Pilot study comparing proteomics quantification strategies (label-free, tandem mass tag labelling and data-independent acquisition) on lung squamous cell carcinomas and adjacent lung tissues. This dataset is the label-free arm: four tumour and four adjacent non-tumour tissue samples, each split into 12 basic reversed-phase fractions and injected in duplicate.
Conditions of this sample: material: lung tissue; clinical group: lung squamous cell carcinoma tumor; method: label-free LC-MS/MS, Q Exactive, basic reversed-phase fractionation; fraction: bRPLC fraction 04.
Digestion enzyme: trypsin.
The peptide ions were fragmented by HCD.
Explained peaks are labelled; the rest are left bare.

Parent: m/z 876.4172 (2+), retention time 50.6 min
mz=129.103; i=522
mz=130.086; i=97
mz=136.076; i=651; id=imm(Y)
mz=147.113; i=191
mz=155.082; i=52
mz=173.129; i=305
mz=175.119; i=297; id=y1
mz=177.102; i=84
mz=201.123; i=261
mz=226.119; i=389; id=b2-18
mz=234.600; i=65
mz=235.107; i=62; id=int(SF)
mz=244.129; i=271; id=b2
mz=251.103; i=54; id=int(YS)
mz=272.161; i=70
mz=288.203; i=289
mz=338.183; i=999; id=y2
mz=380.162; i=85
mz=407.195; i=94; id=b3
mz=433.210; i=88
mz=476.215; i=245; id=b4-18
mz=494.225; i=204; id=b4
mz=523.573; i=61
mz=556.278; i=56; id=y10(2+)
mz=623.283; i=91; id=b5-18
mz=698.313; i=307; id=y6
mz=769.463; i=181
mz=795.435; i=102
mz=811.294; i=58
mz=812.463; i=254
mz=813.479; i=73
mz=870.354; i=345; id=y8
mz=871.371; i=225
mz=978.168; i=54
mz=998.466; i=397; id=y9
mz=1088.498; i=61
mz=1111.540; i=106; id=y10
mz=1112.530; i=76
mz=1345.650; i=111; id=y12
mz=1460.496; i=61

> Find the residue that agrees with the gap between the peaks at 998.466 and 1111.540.
The gap is 113.074, which matches leucine or isoleucine (L/I), residue mass 113.084.

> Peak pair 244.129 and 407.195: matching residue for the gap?
Gap of 163.066 observed, consistent with residue mass 163.063 for tyrosine (Y).

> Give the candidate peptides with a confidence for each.
(carb)-SLYSFIKGDTSGDYR (almost certain)

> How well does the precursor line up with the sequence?
Calc. m/z 876.4154, error +2.1 ppm.

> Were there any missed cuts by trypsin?
Missed cleavages: 1; C-terminal to K7.